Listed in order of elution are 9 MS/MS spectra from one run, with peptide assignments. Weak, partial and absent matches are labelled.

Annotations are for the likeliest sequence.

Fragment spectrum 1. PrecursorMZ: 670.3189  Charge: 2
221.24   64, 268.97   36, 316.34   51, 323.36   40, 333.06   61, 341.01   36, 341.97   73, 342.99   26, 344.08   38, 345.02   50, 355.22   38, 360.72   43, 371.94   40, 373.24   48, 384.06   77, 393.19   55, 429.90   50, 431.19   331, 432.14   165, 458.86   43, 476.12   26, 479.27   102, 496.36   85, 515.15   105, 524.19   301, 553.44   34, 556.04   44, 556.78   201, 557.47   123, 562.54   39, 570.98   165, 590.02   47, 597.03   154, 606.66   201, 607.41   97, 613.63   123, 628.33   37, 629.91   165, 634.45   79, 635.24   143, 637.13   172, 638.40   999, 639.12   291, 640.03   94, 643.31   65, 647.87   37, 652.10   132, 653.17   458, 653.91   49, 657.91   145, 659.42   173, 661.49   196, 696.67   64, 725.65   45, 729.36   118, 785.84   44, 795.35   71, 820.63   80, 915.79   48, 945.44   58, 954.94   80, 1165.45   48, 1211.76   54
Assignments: none made
Interpretation: unassigned
Observed mass: 1338.623 Da

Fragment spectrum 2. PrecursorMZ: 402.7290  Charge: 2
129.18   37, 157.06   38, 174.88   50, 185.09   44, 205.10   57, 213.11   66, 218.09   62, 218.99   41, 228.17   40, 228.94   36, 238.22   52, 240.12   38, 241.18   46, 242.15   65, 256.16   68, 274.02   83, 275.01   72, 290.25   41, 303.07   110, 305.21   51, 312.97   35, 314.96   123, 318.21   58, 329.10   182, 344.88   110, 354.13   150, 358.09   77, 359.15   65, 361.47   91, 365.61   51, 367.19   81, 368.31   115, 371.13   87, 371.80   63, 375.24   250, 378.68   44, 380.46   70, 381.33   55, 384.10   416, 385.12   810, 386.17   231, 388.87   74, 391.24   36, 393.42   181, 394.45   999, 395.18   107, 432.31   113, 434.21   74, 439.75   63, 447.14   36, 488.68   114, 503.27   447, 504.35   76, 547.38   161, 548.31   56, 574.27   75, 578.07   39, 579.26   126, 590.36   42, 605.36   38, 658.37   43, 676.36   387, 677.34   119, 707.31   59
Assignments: {"218.09": "y2", "676.36": "y6", "385.12": "b4", "658.37": "b7", "240.12": "b3-NH3", "368.31": "b4-NH3", "367.19": "b4-H2O or y7++", "386.17": "b4 isotope", "677.34": "y6 isotope"}
Interpretation: AGQKAMAK [moderate, 70%]; alternatively another sequence or form [very weak, 30%]
Observed mass: 803.443 Da

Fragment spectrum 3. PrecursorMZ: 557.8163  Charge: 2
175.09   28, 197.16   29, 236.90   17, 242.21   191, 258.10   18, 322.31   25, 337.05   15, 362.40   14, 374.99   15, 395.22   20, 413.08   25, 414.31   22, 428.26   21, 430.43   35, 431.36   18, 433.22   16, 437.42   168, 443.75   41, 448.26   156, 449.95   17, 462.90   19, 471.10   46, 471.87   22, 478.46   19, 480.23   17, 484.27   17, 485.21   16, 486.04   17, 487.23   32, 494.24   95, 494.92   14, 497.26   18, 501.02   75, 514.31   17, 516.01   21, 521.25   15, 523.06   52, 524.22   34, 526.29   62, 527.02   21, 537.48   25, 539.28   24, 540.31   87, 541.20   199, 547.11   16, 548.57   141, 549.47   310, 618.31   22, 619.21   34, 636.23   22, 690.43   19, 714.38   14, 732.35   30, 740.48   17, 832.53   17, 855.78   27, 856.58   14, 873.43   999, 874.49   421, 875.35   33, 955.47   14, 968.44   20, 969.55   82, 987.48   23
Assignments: {"618.31": "y6", "873.43": "y9", "437.42": "y9++", "242.21": "b2", "322.31": "b3-NH3", "540.31": "a6", "548.57": "p-H2O++", "874.49": "y9 isotope"}
Interpretation: LKPSAAGDLDK [moderate, 70%]; alternatively another sequence or form [very weak, 30%]
Observed mass: 1113.618 Da

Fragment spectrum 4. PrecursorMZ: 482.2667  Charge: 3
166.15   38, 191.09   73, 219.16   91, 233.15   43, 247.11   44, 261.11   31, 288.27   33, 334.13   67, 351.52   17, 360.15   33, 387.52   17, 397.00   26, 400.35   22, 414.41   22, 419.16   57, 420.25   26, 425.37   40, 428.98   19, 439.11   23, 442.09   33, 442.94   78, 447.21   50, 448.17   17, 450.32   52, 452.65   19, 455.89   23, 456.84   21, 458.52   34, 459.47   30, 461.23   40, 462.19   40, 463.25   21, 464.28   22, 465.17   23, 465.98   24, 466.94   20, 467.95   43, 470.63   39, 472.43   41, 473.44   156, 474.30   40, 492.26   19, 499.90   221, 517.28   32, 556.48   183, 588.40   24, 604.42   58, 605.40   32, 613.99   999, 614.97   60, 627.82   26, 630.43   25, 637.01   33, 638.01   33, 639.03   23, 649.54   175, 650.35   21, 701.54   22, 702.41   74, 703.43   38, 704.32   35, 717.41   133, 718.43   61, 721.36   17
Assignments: {"499.90": "y9++", "556.48": "y10++", "613.99": "y11++", "649.54": "y12++", "219.16": "b2", "334.13": "b3", "447.21": "b4", "448.17": "b4 isotope"}
Interpretation: FADINGQPVATRR [strong, 95%]
Bonds covered: 4 of 12
Observed mass: 1443.778 Da

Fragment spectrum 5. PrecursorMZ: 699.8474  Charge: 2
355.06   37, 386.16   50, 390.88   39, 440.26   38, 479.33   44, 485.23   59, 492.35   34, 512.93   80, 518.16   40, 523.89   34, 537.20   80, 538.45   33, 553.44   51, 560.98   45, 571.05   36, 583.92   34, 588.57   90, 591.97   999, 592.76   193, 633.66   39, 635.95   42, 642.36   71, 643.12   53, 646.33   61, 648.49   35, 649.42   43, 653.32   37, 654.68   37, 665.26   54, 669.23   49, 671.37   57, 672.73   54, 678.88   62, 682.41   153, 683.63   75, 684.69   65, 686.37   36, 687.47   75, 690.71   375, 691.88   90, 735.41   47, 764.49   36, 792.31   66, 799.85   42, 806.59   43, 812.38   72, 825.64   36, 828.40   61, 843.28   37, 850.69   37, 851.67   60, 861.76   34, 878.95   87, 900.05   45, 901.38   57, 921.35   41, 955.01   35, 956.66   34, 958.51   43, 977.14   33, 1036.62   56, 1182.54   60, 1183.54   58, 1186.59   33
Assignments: {"537.20": "y4", "665.26": "y5", "828.40": "y6", "1182.54": "y9", "591.97": "y9++", "571.05": "b5", "901.38": "b8-H2O", "690.71": "p-H2O++"}
Interpretation: SEPEQYKGFWK [moderate, 70%]; alternatively another sequence or form [very weak, 30%]
Observed mass: 1397.680 Da

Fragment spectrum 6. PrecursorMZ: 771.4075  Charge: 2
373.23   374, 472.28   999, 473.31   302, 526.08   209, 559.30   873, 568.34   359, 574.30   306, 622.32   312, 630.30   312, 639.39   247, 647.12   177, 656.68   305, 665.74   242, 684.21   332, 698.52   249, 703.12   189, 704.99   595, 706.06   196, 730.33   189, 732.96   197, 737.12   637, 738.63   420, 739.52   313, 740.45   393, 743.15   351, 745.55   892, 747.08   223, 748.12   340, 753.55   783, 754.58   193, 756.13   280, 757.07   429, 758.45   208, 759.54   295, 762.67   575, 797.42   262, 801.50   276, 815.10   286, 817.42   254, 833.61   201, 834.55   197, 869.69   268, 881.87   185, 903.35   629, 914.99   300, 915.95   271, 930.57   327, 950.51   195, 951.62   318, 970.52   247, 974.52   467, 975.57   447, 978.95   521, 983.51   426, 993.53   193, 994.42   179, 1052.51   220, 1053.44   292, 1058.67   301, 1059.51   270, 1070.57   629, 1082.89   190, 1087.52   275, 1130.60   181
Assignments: {"472.28": "y4", "559.30": "y5", "630.30": "y6", "745.55": "y7", "373.23": "y7++", "903.35": "y9", "974.52": "y10", "1087.52": "y11", "568.34": "b5", "639.39": "b6", "797.42": "b8", "983.51": "b10", "1070.57": "b11", "1052.51": "b11-H2O", "762.67": "p-H2O++", "473.31": "y4 isotope"}
Interpretation: VNQLLASADASPAER [strong, 90%]
Bonds covered: 7 of 14
Observed mass: 1540.800 Da

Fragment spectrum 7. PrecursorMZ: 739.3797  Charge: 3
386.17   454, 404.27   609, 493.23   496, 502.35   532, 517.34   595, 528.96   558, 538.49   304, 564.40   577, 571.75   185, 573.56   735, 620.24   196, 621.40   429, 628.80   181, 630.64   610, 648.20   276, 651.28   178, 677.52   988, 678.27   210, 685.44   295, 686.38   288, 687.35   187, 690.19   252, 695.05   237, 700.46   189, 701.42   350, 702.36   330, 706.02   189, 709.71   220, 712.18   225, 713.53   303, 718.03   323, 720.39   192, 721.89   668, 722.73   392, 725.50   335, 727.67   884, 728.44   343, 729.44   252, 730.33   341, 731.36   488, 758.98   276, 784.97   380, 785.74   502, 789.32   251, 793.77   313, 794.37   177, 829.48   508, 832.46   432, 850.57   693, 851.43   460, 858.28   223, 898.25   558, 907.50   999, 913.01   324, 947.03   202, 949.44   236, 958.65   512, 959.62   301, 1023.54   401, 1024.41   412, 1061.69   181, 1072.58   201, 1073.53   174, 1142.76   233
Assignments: {"404.27": "y3", "517.34": "y4", "701.42": "y6", "829.48": "y7", "958.65": "y8", "1142.76": "y10", "571.75": "y10++", "789.32": "y14++", "947.03": "y17++", "502.35": "b9++", "573.56": "b11++", "793.77": "b15++", "850.57": "b16++", "648.20": "b18+++", "720.39": "b7-H2O", "685.44": "b13-H2O++", "959.62": "y8 isotope"}
Interpretation: EGHADEVHQAAIEQALIEQK [very strong, 99%]
Bonds covered: 12 of 19
Observed mass: 2215.117 Da

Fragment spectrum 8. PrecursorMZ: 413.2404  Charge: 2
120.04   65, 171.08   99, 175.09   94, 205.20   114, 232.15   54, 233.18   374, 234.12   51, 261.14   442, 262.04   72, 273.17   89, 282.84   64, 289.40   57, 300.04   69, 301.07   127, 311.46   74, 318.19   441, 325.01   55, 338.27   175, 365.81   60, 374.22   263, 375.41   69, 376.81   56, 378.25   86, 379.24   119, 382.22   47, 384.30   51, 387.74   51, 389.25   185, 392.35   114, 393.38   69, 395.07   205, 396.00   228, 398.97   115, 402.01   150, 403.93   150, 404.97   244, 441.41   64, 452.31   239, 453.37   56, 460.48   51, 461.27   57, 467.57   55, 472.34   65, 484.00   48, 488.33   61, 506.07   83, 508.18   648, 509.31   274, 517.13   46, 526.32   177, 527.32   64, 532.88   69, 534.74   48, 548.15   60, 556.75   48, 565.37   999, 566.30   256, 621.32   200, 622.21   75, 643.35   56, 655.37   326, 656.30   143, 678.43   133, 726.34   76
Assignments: {"175.09": "y1", "338.27": "y2", "508.18": "y4", "621.32": "y5", "678.43": "y6", "205.20": "b2", "318.19": "b3", "488.33": "b5", "300.04": "b3-H2O", "509.31": "y4 isotope", "622.21": "y5 isotope"}
Interpretation: FGLVAYR [moderate, 65%]; alternatively another sequence or form [very weak, 35%]
Observed mass: 824.466 Da

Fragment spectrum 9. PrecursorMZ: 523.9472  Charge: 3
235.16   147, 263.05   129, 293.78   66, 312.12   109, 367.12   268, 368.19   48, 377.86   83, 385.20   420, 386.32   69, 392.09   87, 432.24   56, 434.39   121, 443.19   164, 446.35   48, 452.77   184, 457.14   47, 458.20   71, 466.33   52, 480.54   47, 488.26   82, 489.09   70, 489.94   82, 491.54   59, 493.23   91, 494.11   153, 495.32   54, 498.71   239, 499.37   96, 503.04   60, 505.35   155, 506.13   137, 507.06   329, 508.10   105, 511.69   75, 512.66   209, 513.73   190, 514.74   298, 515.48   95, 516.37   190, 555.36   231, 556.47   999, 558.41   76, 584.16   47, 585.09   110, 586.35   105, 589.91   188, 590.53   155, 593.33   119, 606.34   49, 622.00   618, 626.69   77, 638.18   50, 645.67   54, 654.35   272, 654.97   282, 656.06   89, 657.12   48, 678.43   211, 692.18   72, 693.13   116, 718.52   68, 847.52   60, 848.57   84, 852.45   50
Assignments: {"385.20": "y3", "555.36": "y5", "718.52": "y6", "516.37": "y9++", "589.91": "y10++", "654.35": "y11++", "263.05": "b2", "392.09": "b3", "852.45": "b7", "593.33": "b10++", "499.37": "b8-H2O++", "235.16": "a2", "386.32": "y3 isotope"}
Interpretation: DFEFANKYGLPIR [very strong, 98%]
Bonds covered: 6 of 12
Observed mass: 1568.820 Da

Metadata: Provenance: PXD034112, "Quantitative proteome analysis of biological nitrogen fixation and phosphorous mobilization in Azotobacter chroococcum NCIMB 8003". Label-free quantitative proteomics of the free-living diazotroph Azotobacter chroococcum grown under nitrogen-fixing (diazotrophic) and/or phosphorus-mobilizing conditions. Cells were sampled at matched growth and consumption rates to compare proteome changes between conditions. The dataset was later reanalysed to test how statistical methods affect functional enrichment. Conditions of this sample: organism: Azotobacter chroococcum; strain: NCIMB 8003; material: cells. Cleavage enzyme: trypsin. Setup: Orbitrap Fusion, CID. Low-resolution MS/MS; allow 0.5 m/z on fragment masses.